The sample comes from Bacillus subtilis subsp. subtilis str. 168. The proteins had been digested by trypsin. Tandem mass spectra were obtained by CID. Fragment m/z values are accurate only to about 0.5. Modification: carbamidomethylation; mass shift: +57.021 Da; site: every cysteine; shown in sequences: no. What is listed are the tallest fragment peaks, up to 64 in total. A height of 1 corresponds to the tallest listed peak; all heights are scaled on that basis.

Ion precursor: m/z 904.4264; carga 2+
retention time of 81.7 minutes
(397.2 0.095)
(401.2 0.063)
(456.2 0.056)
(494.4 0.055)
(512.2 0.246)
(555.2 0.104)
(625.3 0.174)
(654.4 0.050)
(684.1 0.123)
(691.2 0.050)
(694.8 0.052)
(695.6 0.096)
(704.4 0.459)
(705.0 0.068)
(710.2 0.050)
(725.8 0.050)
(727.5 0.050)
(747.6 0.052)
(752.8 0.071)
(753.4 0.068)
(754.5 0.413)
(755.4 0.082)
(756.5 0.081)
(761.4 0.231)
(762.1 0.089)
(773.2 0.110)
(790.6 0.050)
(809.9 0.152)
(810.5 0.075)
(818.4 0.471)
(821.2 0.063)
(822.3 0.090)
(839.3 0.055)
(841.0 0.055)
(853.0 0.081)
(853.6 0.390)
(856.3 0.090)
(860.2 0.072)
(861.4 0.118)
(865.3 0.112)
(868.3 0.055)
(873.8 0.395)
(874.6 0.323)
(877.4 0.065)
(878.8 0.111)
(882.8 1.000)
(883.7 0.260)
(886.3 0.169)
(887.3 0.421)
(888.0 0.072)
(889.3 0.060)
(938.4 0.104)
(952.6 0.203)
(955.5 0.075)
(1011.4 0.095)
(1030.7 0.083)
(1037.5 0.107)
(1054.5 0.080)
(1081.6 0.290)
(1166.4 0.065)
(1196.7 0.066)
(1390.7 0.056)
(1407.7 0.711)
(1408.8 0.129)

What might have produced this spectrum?
(carb)-ENNPNDEVVELDLHK
Match confidence: fairly high

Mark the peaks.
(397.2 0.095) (y3)
(401.2 0.063) (b3)
(456.2 0.056) (?)
(494.4 0.055) (y4-H2O)
(512.2 0.246) (y4)
(555.2 0.104) (?)
(625.3 0.174) (y5)
(654.4 0.050) (?)
(684.1 0.123) (?)
(691.2 0.050) (?)
(694.8 0.052) (?)
(695.6 0.096) (?)
(704.4 0.459) (y12++)
(705.0 0.068) (?)
(710.2 0.050) (b6-NH3)
(725.8 0.050) (?)
(727.5 0.050) (?)
(747.6 0.052) (?)
(752.8 0.071) (?)
(753.4 0.068) (?)
(754.5 0.413) (y6)
(755.4 0.082) (y6 iso1)
(756.5 0.081) (?)
(761.4 0.231) (y13++)
(762.1 0.089) (?)
(773.2 0.110) (?)
(790.6 0.050) (?)
(809.9 0.152) (?)
(810.5 0.075) (?)
(818.4 0.471) (y14++)
(821.2 0.063) (?)
(822.3 0.090) (?)
(839.3 0.055) (b7-NH3)
(841.0 0.055) (?)
(853.0 0.081) (?)
(853.6 0.390) (y7)
(856.3 0.090) (b7)
(860.2 0.072) (?)
(861.4 0.118) (?)
(865.3 0.112) (?)
(868.3 0.055) (?)
(873.8 0.395) (?)
(874.6 0.323) (?)
(877.4 0.065) (?)
(878.8 0.111) (?)
(882.8 1.000) (?)
(883.7 0.260) (?)
(886.3 0.169) (?)
(887.3 0.421) (?)
(888.0 0.072) (?)
(889.3 0.060) (?)
(938.4 0.104) (b8-NH3)
(952.6 0.203) (y8)
(955.5 0.075) (b8)
(1011.4 0.095) (?)
(1030.7 0.083) (?)
(1037.5 0.107) (b9-NH3)
(1054.5 0.080) (b9)
(1081.6 0.290) (y9)
(1166.4 0.065) (b10-NH3)
(1196.7 0.066) (y10)
(1390.7 0.056) (y12-NH3)
(1407.7 0.711) (y12)
(1408.8 0.129) (y12 iso1)

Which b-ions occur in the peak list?
b3, b7, b8 and b9.

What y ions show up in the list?
y3, y4, y5, y6, y7, y8, y9, y10, y12, y13 and y14.